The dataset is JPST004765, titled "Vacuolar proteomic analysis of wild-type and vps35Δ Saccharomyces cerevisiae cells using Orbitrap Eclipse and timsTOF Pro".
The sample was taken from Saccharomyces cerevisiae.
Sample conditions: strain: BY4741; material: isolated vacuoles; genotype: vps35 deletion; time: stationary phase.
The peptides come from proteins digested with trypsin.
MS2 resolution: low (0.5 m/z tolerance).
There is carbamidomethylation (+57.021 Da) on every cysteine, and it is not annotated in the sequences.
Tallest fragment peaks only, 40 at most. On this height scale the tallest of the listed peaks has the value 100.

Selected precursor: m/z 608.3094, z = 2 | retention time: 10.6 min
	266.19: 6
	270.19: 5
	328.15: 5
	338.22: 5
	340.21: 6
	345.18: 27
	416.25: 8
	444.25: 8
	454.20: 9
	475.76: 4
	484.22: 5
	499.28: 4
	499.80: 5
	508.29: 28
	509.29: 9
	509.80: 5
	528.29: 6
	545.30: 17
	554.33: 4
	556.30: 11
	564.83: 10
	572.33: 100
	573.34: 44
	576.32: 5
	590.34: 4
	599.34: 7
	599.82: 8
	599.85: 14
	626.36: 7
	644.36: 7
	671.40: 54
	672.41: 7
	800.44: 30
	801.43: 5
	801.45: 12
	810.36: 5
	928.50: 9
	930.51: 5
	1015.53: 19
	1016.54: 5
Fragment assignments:
m/z 270.19: b3-H2O
m/z 338.22: y2
m/z 416.25: b4
m/z 499.28: y8-H2O 2+
m/z 508.29: y8 2+
m/z 528.29: b5-NH3
m/z 545.30: b5
m/z 554.33: y4-H2O
m/z 564.83: y9 2+
m/z 572.33: y4
m/z 573.34: y4 M+1
m/z 599.34: precursor-H2O 2+
m/z 626.36: b6-H2O
m/z 644.36: b6
m/z 671.40: y5
m/z 672.41: y5 M+1
m/z 800.44: y6
m/z 801.43: y6 M+1
m/z 928.50: y7
m/z 1015.53: y8
m/z 1016.54: y8 M+1
Best hit: SLSQEVPHYR
Assignment confidence: very strong, 99%
PTMs: none
Molecular formula: C53H82N16O17
Monoisotopic mass: 1214.6044 Da
Intensity explained: 71%
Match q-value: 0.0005
Termini: one end was not made by the enzyme
Stretches of unproven order: P7-H8, Y9-R10